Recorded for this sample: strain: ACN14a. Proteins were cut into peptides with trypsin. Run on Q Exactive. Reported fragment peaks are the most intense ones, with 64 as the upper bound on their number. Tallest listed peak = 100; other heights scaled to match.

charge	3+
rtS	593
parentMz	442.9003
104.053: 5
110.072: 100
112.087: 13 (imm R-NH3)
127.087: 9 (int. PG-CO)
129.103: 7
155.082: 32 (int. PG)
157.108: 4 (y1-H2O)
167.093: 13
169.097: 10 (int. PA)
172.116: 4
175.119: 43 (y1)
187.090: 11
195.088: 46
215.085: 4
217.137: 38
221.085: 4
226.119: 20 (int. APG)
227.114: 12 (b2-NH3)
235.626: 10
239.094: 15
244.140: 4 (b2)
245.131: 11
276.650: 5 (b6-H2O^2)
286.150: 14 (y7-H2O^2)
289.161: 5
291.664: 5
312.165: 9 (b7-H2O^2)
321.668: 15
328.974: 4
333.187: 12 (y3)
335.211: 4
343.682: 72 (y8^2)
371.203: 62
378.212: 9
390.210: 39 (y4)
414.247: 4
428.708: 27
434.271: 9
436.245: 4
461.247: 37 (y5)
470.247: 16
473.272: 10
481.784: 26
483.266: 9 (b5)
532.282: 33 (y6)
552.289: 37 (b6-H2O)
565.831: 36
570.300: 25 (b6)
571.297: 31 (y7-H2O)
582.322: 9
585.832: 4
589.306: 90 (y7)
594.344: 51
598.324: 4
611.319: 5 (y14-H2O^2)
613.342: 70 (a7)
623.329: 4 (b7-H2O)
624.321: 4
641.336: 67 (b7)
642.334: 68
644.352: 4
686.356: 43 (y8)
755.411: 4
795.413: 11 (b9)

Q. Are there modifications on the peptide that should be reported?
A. Nope.

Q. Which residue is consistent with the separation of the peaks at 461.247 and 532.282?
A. Between the peaks lies a gap of 71.035, matching alanine (A), for which the residue mass is 71.037.

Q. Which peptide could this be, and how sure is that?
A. SRPAASAPGAAGSAR, probability 99%

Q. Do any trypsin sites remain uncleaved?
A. It has none.

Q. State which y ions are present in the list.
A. y1, y3, y4, y5, y6, y7 and y8.